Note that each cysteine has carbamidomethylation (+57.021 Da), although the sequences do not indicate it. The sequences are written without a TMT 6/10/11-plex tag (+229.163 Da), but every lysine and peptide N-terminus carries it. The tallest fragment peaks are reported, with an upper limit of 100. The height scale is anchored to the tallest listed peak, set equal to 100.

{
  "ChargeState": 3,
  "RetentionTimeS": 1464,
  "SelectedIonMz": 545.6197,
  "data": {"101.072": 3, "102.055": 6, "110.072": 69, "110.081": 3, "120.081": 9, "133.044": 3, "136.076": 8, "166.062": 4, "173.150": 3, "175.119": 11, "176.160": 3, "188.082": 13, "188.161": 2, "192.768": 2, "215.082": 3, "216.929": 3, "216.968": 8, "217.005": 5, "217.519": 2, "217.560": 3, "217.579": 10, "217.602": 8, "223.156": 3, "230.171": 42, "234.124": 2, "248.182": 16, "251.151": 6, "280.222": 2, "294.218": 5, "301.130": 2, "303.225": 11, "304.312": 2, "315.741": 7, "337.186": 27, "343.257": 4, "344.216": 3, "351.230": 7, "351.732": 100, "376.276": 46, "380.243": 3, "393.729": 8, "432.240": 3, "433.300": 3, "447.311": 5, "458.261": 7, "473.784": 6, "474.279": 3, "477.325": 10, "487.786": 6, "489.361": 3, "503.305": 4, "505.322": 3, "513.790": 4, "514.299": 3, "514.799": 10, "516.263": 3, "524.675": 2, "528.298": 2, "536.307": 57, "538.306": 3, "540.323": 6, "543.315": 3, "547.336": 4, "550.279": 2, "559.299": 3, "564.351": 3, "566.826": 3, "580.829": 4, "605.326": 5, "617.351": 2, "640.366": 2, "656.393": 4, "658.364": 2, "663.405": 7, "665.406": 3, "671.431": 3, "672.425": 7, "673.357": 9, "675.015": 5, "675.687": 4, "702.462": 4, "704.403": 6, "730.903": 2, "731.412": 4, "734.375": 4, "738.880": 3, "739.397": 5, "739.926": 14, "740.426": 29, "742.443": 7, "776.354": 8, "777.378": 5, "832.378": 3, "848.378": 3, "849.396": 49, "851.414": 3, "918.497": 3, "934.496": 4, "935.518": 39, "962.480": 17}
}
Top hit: NNFEDLHCK
Confidence: 99%
Other possibilities: none close
PTMs: only the fixed ones
Chemical formula: C65[13C]8H113N17[15N]2O21S
Precursor mass error: +5.2 ppm
Backbone bonds with an ion: 8 of 8
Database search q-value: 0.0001
Protein match: RAB GTPase activating protein 1-like (Rabgap1l, A0A8I6AXS5)
Protein's organism: Rattus norvegicus
Measured neutral mass: 1633.837 Da
Labelled peaks: 110.072: Imm-H, 536.307: y2, 849.396: b5, 376.276: y1, 230.171: cleaved tag, 337.186: y3²⁺, 962.480: b6, 120.081: Imm-F, 393.729: y4²⁺, 458.261: b2, 102.055: Imm-E, 605.326: b3, 734.375: b4, 344.216: b1, 133.044: Imm-C(cam), 832.378: b5-NH3, 550.279: b7²⁺

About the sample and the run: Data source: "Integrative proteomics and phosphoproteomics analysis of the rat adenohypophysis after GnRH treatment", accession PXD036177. Source organism: Rattus norvegicus. The sample: material: adenohypophysis; multiplexed conditions: negative control and GnRH (gonadorelin) treated. Digest: trypsin. The instrument in this experiment was Q Exactive HF; ions were fragmented by HCD.